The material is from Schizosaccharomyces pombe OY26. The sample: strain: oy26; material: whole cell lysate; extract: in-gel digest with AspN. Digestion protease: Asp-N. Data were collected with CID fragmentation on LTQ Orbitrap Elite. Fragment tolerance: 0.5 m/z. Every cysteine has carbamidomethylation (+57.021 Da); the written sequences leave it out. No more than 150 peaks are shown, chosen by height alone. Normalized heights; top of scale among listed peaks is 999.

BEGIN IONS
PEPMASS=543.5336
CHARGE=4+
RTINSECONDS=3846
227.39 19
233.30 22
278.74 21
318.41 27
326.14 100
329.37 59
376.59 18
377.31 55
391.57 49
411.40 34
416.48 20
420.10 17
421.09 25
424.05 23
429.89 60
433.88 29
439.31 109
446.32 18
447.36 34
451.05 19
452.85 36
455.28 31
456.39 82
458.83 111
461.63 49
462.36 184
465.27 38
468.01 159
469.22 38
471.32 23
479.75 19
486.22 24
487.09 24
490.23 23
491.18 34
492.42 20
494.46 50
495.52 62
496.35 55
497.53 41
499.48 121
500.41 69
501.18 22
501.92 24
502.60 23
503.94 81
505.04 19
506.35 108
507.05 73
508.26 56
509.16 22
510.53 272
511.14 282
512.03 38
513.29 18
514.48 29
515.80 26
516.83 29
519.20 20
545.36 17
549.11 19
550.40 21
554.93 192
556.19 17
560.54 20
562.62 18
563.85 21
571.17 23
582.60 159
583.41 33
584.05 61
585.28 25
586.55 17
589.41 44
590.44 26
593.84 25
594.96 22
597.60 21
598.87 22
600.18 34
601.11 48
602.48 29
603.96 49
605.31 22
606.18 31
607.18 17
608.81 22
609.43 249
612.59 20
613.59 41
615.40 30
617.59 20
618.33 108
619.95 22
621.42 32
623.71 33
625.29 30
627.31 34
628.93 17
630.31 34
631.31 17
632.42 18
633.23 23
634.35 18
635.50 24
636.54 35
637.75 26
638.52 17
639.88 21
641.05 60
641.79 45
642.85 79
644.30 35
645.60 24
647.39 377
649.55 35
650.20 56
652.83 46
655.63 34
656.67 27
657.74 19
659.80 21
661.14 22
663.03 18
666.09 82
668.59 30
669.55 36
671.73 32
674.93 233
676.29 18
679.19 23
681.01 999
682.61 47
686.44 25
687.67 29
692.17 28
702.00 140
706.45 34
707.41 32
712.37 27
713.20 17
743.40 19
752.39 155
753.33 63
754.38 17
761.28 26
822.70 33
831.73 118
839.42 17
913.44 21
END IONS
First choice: DKKGPAAIQKNYSPYYNTI - strong, 95%
Calculated mass: 2170.1059 Da
Mass error: -0.3 ppm
Explained intensity: 27%
Source protein: Keratin, type I cytoskeletal 9 (KRT9, P35527)
Protein positions: 190-208
Organism: Homo sapiens
Precursor neutral mass: 2170.105 Da
Annotated peaks: {"468.01": "b13^3", "510.53": "b10-18^2 or y4", "554.93": "b15^3", "647.39": "b17^3", "681.01": "b18^3", "752.39": "y12^2 or y6-18", "831.73": "b15^2"}